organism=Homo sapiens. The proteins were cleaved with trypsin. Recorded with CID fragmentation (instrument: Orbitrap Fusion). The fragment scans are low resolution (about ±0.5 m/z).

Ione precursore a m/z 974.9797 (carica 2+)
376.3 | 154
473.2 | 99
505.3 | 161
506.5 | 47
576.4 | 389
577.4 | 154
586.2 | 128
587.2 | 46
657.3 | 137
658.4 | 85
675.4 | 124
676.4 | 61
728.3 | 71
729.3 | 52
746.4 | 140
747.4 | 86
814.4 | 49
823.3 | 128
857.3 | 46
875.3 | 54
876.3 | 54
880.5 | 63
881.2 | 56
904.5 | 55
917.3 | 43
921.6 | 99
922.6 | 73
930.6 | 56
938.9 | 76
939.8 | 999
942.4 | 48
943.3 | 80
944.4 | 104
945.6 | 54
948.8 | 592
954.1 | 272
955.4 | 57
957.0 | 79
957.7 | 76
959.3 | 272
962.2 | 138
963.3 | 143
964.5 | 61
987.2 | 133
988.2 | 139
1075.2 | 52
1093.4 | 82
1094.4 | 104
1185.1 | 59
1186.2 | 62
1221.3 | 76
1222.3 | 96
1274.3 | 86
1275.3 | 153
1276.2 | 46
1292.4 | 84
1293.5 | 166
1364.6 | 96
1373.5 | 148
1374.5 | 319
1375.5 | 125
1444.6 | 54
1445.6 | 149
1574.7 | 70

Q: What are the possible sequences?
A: (+42.01)-M(+15.99)DPALAAQMSEAVAEK(+229.16) [firm]

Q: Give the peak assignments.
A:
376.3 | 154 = y1
473.2 | 99 = b4
505.3 | 161 = y2
506.5 | 47 = y2 isotope
576.4 | 389 = y3
577.4 | 154 = y3 isotope
586.2 | 128 = b5
587.2 | 46 = b5 isotope
657.3 | 137 = b6
658.4 | 85 = unknown
675.4 | 124 = y4
676.4 | 61 = y4 isotope
728.3 | 71 = b7
729.3 | 52 = unknown
746.4 | 140 = y5
747.4 | 86 = y5 isotope
814.4 | 49 = unknown
823.3 | 128 = unknown
857.3 | 46 = unknown
875.3 | 54 = unknown
876.3 | 54 = unknown
880.5 | 63 = y15^2
881.2 | 56 = unknown
904.5 | 55 = unknown
917.3 | 43 = unknown
921.6 | 99 = unknown
922.6 | 73 = unknown
930.6 | 56 = unknown
938.9 | 76 = unknown
939.8 | 999 = unknown
942.4 | 48 = unknown
943.3 | 80 = unknown
944.4 | 104 = unknown
945.6 | 54 = unknown
948.8 | 592 = unknown
954.1 | 272 = unknown
955.4 | 57 = unknown
957.0 | 79 = unknown
957.7 | 76 = unknown
959.3 | 272 = unknown
962.2 | 138 = unknown
963.3 | 143 = unknown
964.5 | 61 = unknown
987.2 | 133 = unknown
988.2 | 139 = unknown
1075.2 | 52 = unknown
1093.4 | 82 = unknown
1094.4 | 104 = unknown
1185.1 | 59 = unknown
1186.2 | 62 = unknown
1221.3 | 76 = unknown
1222.3 | 96 = unknown
1274.3 | 86 = b12
1275.3 | 153 = unknown
1276.2 | 46 = unknown
1292.4 | 84 = unknown
1293.5 | 166 = unknown
1364.6 | 96 = unknown
1373.5 | 148 = b13
1374.5 | 319 = unknown
1375.5 | 125 = unknown
1444.6 | 54 = b14
1445.6 | 149 = unknown
1574.7 | 70 = unknown

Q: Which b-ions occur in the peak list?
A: b4, b5, b6, b7, b12, b13 and b14.

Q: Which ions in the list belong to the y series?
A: y1, y2, y3, y4, y5 and y15.

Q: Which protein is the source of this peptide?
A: StAR-related lipid transfer protein 5 (STARD5, Q9NSY2), residues 1 to 16.

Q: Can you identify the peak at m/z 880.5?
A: m/z: 880.5 | Ion: y15^2 | Description: the last 15 residues (DPALAAQMSEAVAEK), charge 2+